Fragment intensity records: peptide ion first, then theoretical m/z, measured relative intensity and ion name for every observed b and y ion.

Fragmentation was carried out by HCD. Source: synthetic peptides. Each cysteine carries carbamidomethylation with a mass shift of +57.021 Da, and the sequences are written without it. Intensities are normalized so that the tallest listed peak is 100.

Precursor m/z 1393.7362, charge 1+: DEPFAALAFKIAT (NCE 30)
245.077: 9 <b2>, 342.130: 14 <b3>, 432.282: 25 <y4>, 489.198: 12 <b4>,
560.235: 42 <b5>, 579.350: 19 <y5>, 631.272: 100 <b6>, 650.387: 10 <y6>,
744.356: 65 <b7>, 815.393: 100 <b8>, 834.508: 8 <y8>, 962.462: 46 <b9>,
1149.667: 9 <y11>, 1203.641: 90 <b11>, 1274.678: 46 <b12>

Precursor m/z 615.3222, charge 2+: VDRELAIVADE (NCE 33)
148.060: 39 <y1>, 215.103: 3 <b2>, 263.087: 68 <y2>, 334.124: 14 <y3>,
342.687: 4 <b6 2+>, 399.229: 9 <b7 2+>, 433.193: 8 <y4>, 448.764: 2 <b8 2+>,
500.246: 4 <b4>, 613.330: 8 <b5>, 684.367: 44 <b6>, 797.452: 100 <b7>,
896.520: 62 <b8>, 967.557: 36 <b9>, 1082.584: 17 <b10>

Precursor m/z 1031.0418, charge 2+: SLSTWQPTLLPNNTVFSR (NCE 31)
175.119: 5 <y1>, 201.123: 12 <b2>, 262.151: 4 <y2>, 409.219: 5 <y3>,
508.288: 2 <y4>, 524.283: 2 <y9 2+>, 575.282: 3 <b5>, 679.875: 4 <y12 2+>,
934.474: 58 <y8>, 1047.558: 19 <y9>, 1160.642: 8 <y10>, 1261.690: 5 <y11>,
1358.743: 100 <y12>, 1486.801: 16 <y13>, 1672.881: 2 <y14>

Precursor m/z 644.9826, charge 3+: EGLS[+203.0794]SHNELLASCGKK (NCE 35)
147.113: 52 <y1>, 187.071: 28 <b2>, 275.208: 25 <y2>, 300.155: 8 <b3>,
332.229: 33 <y3>, 492.260: 38 <y4>, 579.292: 75 <y5>, 628.824: 57 <y11 2+>,
650.329: 100 <y6>, 672.340: 24 <y12 2+>, 763.413: 68 <y7>, 876.497: 21 <y8>,
1005.540: 32 <y9>, 1119.583: 64 <y10>, 1256.642: 30 <y11>, 1343.674: 10 <y12>

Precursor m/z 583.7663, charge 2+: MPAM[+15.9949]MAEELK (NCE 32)
147.113: 19 <y1>, 229.101: 7 <b2>, 260.197: 23 <y2>, 300.138: 12 <b3>,
389.239: 4 <y3>, 434.201: 2 <y7 2+>, 447.173: 8 <b4>, 469.720: 2 <y8 2+>,
518.246: 100 <y9 2+>, 578.214: 2 <b5>, 589.319: 12 <y5>, 649.251: 2 <b6>,
720.360: 17 <y6>, 778.293: 4 <b7>, 867.395: 16 <y7>, 938.432: 25 <y8>,
1035.485: 17 <y9>

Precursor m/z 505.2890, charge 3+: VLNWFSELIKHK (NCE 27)
147.113: 4 <y1>, 213.160: 20 <b2>, 284.172: 7 <y2>, 327.203: 5 <b3>,
412.267: 4 <y3>, 427.758: 2 <y7 2+>, 501.293: 12 <y8 2+>, 525.351: 2 <y4>,
594.332: 22 <y9 2+>, 638.435: 3 <y5>, 651.354: 100 <y10 2+>, 707.896: 39 <y11 2+>,
767.477: 3 <y6>, 854.509: 10 <y7>, 1001.578: 14 <y8>

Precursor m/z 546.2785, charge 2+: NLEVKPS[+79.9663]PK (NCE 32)
147.113: 40 <y1>, 228.134: 100 <b2>, 244.166: 67 <y2>, 357.177: 37 <b3>,
508.217: 61 <y4>, 636.312: 18 <y5>, 735.380: 56 <y6>, 864.423: 75 <y7>

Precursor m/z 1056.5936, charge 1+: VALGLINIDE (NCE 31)
148.060: 2 <y1>, 171.113: 10 <b2>, 263.087: 8 <y2>, 284.197: 42 <b3>,
341.218: 96 <b4>, 376.171: 8 <y3>, 454.302: 100 <b5>, 490.214: 7 <y4>,
567.386: 21 <b6>, 603.298: 5 <y5>, 681.429: 27 <b7>, 716.383: 1 <y6>,
794.513: 16 <b8>, 886.488: 2 <y8>

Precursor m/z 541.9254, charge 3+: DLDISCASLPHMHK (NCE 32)
147.113: 15 <y1>, 229.118: 72 <b2>, 284.172: 18 <y2>, 325.166: 5 <y5 2+>,
344.145: 54 <b3>, 415.212: 14 <y3>, 425.224: 2 <y7 2+>, 460.742: 6 <y8 2+>,
540.758: 27 <y9 2+>, 552.271: 11 <y4>, 584.273: 67 <y10 2+>, 640.816: 14 <y11 2+>,
649.324: 100 <y5>, 698.329: 31 <y12 2+>, 762.408: 14 <y6>, 849.440: 43 <y7>,
920.477: 43 <y8>, 1080.508: 13 <y9>, 1167.540: 23 <y10>

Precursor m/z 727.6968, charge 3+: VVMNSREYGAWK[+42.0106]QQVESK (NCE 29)
147.113: 10 <y1>, 199.144: 34 <b2>, 234.145: 21 <y2>, 363.187: 15 <y3>,
444.743: 5 <y7 2+>, 462.256: 11 <y4>, 537.783: 9 <y8 2+>, 554.266: 1 <b10 2+>,
590.314: 11 <y5>, 647.306: 1 <b11 2+>, 718.373: 23 <y6>, 732.359: 3 <b12 2+>,
796.388: 1 <b13 2+>, 816.403: 4 <b7>, 825.915: 1 <y13 2+>, 860.417: 2 <b14 2+>,
869.431: 7 <y14 2+>, 888.479: 23 <y7>, 926.453: 23 <y15 2+>, 979.467: 4 <b8>,
991.973: 100 <y16 2+>, 1036.488: 6 <b9>, 1041.507: 16 <y17 2+>, 1074.558: 9 <y8>,
1107.525: 21 <b10>, 1202.616: 3 <y10>, 1293.604: 5 <b11>, 1463.710: 2 <b12>